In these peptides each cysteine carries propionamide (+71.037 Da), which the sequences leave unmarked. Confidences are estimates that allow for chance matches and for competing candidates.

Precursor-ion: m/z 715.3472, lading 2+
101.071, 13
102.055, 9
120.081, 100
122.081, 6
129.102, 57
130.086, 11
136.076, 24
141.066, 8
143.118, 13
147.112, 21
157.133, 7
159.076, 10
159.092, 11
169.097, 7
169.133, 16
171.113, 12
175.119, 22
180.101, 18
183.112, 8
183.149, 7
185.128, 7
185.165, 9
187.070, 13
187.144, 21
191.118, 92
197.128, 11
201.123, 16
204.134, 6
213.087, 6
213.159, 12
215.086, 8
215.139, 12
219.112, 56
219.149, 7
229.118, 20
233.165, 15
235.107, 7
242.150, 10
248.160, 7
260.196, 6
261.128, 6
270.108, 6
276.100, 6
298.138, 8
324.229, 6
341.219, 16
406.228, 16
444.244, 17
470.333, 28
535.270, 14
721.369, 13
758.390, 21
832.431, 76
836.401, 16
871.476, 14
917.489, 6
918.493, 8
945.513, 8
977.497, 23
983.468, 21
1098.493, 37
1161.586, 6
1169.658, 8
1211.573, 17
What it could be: none found
Precursor neutral mass: 1428.680 Da

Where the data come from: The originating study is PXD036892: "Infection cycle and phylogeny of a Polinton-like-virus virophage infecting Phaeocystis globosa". The study isolates and characterises a virophage (PgVV-14T) that co-infects the alga Phaeocystis globosa together with the giant virus PgV-14T. Proteomics was done on purified viral particles, a virophage-only lysate, and infected versus control cells at early, middle and late infection (4, 6 and 8 h). Viral lysates: SDS lysis, SDS-PAGE and in-gel trypsin digestion, 60 min gradient. Cells: SDS lysis, bead beating and sonication, S-Trap in-solution trypsin digestion, 120 min gradient. Nano-LC-MS/MS on Q Exactive Plus or HF, positive mode, data-dependent HCD. The sample: method: Q Exactive HF. Cleavage enzyme: trypsin. Fragmentation | HCD.